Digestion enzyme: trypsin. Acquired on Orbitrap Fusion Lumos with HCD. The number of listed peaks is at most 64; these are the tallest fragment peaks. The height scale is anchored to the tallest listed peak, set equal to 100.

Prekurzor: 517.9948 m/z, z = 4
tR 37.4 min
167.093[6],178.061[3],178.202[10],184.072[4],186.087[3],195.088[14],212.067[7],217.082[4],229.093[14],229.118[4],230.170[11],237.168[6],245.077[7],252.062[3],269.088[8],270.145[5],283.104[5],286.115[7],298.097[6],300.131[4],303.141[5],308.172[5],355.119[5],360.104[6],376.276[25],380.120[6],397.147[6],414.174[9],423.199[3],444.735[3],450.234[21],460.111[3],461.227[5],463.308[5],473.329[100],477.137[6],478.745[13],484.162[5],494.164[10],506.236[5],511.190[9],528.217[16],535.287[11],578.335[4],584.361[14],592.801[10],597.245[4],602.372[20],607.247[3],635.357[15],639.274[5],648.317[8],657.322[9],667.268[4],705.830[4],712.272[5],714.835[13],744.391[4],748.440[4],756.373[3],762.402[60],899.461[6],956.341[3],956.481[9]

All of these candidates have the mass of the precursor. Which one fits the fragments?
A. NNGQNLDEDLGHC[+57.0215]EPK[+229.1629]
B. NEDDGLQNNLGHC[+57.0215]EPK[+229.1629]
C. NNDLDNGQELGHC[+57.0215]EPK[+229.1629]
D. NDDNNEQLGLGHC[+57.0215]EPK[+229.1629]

It is A, NNGQNLDEDLGHC[+57.0215]EPK[+229.1629].

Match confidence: secure
Matched peaks: y1 376.28 | y2 473.33 | y2^2 237.17 | y3 602.37 | y4 762.40 | y5 899.46 | y5^2 450.23 | y6 956.48 | y6^2 478.75 | y7^2 535.29 | y8^2 592.80 | y9^2 657.32 | y10^2 714.84 | b2 229.09 | b3 286.12 | b4 414.17 | b5 528.22 | y3-H2O 584.36 | y4-H2O 744.39 | y9-H2O^2 648.32 | y10-H2O^2 705.83 | b2-NH3 212.07 | b3-NH3 269.09 | b4-NH3 397.15 | b5-NH3 511.19 | int. GH-CO 167.09 | int. GQ 186.09 | int. GH 195.09 | int. DE-CO 217.08 | int. LD 229.12 | int. DE 245.08 | int. HC[+57.0215] 298.10 | int. NGQ 300.13 | int. LGH 308.17 | int. GHC[+57.0215] 355.12 | int. DED 360.10 | int. DLGH 423.20 | int. GHC[+57.0215]E 484.16 | intact tag 230.17